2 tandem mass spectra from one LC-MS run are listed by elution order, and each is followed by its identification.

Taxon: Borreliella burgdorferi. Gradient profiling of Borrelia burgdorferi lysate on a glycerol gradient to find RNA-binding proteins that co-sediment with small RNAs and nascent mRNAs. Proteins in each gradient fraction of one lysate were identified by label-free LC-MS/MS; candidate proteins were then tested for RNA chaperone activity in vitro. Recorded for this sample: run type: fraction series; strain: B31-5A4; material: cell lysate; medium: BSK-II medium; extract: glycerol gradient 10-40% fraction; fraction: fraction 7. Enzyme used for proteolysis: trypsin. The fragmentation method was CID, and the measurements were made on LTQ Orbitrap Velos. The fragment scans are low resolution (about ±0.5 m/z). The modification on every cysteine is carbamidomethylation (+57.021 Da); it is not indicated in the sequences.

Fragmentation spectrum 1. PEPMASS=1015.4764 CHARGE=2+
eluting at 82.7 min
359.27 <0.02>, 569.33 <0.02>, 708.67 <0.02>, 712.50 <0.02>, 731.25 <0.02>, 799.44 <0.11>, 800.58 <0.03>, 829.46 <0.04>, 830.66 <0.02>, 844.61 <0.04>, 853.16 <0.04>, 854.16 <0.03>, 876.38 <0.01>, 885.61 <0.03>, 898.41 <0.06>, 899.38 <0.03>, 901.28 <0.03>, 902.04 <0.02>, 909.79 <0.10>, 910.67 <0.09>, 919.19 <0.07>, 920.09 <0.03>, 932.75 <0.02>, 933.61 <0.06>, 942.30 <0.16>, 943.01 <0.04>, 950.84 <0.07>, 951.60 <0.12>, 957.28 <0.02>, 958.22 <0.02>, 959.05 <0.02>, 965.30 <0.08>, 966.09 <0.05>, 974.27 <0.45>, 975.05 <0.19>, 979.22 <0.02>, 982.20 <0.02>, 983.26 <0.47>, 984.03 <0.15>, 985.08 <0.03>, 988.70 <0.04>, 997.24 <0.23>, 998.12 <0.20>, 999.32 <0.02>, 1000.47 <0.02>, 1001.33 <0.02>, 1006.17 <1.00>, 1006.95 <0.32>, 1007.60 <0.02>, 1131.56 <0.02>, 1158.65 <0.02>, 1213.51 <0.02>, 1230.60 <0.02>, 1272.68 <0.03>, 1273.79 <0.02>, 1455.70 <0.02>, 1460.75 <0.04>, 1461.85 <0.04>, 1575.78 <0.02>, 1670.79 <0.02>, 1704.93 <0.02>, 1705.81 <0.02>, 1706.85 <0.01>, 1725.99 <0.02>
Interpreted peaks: 359.27 [y3] | 712.50 [y6] | 799.44 [y7] | 800.58 [y7 isotope] | 898.41 [y8] | 899.38 [y8 isotope] | 909.79 [y16 2+] | 1000.47 [b9-H2O] | 1001.33 [b9-NH3] | 1006.17 [p-H2O 2+] | 1131.56 [b10] | 1230.60 [b11] | 1272.68 [y11] | 1273.79 [y11 isotope] | 1460.75 [y13] | 1461.85 [y13 isotope] | 1575.78 [y14] | 1670.79 [b15]
Proposed peptide: NPIEDGMNFIVSHTDSPR isolated at M+1, probability 99%
Calculated mass: 2027.9371 Da | Order taken from the database: N1-P2, I3-E4, G6-M7, N8-I10, H13-D15, S16-R18

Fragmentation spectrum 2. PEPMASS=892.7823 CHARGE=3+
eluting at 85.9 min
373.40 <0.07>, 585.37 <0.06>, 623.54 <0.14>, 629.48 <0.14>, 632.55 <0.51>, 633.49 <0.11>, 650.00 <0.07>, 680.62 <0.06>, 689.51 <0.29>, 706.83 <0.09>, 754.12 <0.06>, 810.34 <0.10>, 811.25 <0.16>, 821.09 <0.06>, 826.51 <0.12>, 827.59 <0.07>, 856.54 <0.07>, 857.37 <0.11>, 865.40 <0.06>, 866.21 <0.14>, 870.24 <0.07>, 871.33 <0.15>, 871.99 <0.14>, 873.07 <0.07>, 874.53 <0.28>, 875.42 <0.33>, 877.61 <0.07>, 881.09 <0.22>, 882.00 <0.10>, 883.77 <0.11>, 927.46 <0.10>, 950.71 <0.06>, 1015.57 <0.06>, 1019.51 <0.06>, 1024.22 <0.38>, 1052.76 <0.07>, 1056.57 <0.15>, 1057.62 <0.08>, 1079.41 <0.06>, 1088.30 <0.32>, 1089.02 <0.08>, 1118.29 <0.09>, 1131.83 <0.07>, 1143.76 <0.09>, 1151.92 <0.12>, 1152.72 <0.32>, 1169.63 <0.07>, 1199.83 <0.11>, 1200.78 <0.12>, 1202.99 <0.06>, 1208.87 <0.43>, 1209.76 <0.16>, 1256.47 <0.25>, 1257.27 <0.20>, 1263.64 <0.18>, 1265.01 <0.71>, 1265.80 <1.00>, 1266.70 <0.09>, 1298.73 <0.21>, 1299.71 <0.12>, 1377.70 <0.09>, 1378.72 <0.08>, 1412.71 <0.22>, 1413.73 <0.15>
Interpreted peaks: 373.40 [y3] | 585.37 [b11 2+] | 629.48 [y6] | 632.55 [y11 2+] | 650.00 [b12 2+] | 689.51 [y12 2+] | 706.83 [b13 2+] | 754.12 [y13 2+] | 810.34 [y14 2+] | 866.21 [y15-H2O 2+] | 875.42 [y15 2+] | 927.46 [b9] | 950.71 [b17 2+] | 1019.51 [y9] | 1024.22 [b18 2+] | 1052.76 [b19 2+] | 1056.57 [b10] | 1057.62 [b10 isotope] | 1088.30 [b20 2+] | 1151.92 [b21 2+] | 1169.63 [b11] | 1199.83 [b22-H2O 2+] | 1208.87 [b22 2+] | 1263.64 [y11] | 1265.01 [b23 2+] | 1298.73 [b12] | 1299.71 [b12 isotope] | 1377.70 [y12] | 1378.72 [y12 isotope] | 1412.71 [b13] | 1413.73 [b13 isotope]
Proposed peptide: DGVSVAREIELENPFENM[+15.9949]GAQLLK isolated at M+1, probability 95%
Calculated mass: 2674.3272 Da | Order taken from the database: D1-I9, P14-F15, E16-N17